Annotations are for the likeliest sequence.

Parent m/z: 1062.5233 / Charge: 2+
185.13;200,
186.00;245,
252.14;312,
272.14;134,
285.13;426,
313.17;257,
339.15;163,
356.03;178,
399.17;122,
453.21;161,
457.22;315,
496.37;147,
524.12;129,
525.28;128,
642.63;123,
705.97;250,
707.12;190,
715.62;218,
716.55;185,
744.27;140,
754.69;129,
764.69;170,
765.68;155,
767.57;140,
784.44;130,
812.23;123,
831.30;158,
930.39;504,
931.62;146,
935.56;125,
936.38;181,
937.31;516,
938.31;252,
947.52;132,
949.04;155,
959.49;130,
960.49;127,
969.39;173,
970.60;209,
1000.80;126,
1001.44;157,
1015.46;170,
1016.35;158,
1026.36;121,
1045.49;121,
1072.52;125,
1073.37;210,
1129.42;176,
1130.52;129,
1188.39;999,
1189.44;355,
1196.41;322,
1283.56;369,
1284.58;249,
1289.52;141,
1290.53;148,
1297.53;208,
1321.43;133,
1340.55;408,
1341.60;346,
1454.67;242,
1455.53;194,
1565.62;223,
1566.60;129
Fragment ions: 313.17 = y3+ | 457.22 = y5+ | 744.27 = y8+ | 831.30 = y9+ | 1015.46 = y11+ | 1072.52 = y12+ | 1129.42 = y13+ | 1283.56 = y15+ | 1340.55 = y16+ | 1454.67 = y17+ | 186.00 = b2+ | 285.13 = b3+ | 356.03 = b4+ | 784.44 = b8+ | 339.15 = b4-NH3+ | 1130.52 = y13+ iso1 | 1284.58 = y15+ iso1 | 1341.60 = y16+ iso1 | 1455.53 = y17+ iso1
Proposed sequence: NAVASVQNGPGGGPSSSSIGSASK(+8.01), 99%
PTMs: a heavy SILAC label on K24 | Formula: C79[13C]6H142N26[15N]2O35 | Precursor mass error: -0.7 ppm | Share of listed intensity explained: 32% | Protein: THO complex subunit 2 (THOC2, Q8NI27) | Protein positions: 1195-1218

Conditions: Taxon: Homo sapiens. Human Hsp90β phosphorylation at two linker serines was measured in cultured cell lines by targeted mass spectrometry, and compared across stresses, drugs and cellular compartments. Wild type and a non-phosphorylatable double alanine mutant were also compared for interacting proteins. The data come from Orbitrap Fusion. Fragments were measured at unit resolution, so match them within 0.5 m/z.